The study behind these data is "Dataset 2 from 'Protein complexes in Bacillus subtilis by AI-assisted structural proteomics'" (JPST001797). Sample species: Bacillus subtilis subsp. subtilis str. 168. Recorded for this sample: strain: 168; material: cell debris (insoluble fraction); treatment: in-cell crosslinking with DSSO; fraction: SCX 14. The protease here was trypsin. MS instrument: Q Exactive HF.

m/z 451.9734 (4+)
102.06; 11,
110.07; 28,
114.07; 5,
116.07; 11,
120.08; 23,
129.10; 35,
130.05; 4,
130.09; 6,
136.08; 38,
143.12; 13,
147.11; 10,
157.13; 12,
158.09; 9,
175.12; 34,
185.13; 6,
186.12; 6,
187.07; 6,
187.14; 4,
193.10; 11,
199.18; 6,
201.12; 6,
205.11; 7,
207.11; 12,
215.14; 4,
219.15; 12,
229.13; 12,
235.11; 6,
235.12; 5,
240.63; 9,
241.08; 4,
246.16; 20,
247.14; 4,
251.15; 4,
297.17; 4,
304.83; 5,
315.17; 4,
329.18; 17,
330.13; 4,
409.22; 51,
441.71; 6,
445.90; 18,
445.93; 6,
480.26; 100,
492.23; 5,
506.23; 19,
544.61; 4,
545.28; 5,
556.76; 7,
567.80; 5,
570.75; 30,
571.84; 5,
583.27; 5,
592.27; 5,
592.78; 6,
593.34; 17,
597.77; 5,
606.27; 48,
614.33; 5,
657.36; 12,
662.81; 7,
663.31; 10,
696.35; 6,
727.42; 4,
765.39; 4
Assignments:
175.12,y1
246.16,y2
409.22,y3
205.11,y3^2
480.26,y4
240.63,y4^2
593.34,y5
297.17,y5^2
186.12,b2
315.17,b3
663.31,b12^2
158.09,y1-NH3
229.13,y2-NH3
597.77,b11-H2O^2
157.13,int AL-CO
185.13,int AL
187.07,int GE
207.11,int AY-CO
235.11,int AY
251.15,int HL
330.13,int EEA
102.06,Imm-E
110.07,Imm-H
136.08,Imm-Y
Assignment: KGEM(+15.99)HLNGEEALAYAR (90%)
Monoisotopic mass: 1803.8574 Da; Error: +3.9 ppm; Bonds covered: 7 of 15; Organism: Bacillus subtilis; Measured neutral mass: 1803.864 Da; Residues whose order the peaks leave open: K1-G2, M4-A11